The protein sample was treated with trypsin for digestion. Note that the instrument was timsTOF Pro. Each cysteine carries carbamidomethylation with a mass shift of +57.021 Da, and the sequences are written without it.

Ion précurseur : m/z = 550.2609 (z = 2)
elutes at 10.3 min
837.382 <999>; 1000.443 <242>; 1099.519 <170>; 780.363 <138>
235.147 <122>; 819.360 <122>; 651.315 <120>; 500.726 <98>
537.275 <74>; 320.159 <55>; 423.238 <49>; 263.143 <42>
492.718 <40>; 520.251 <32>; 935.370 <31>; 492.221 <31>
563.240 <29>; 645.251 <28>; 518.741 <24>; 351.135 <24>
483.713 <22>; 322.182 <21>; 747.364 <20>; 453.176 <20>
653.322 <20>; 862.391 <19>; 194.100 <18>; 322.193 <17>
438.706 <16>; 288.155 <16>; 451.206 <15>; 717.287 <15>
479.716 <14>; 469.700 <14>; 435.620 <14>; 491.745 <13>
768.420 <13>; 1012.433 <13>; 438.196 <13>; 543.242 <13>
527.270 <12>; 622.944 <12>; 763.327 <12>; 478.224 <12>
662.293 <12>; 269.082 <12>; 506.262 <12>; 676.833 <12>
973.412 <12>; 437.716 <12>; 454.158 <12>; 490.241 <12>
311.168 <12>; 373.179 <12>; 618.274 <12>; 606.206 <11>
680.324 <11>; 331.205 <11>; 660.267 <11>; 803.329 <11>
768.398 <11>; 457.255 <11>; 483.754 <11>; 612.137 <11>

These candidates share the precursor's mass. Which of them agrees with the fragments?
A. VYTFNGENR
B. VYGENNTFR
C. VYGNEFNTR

VYGENNTFR, listed as B. Matched b and y ions stand at 4 for A, 11 for B and 8 for C.

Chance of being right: 99%
Annotated peaks:
* 235.147 = a2
* 263.143 = b2
* 320.159 = b3
* 322.182 = y2
* 423.238 = y3
* 492.221 = y8-NH3++
* 500.726 = y8++
* 520.251 = y4-NH3
* 537.275 = y4
* 563.240 = b5
* 651.315 = y5
* 660.267 = b6-NH3
* 763.327 = y6-NH3
* 780.363 = y6
* 819.360 = y7-H2O
* 837.382 = y7
* 1000.443 = y8
* 1099.519 = p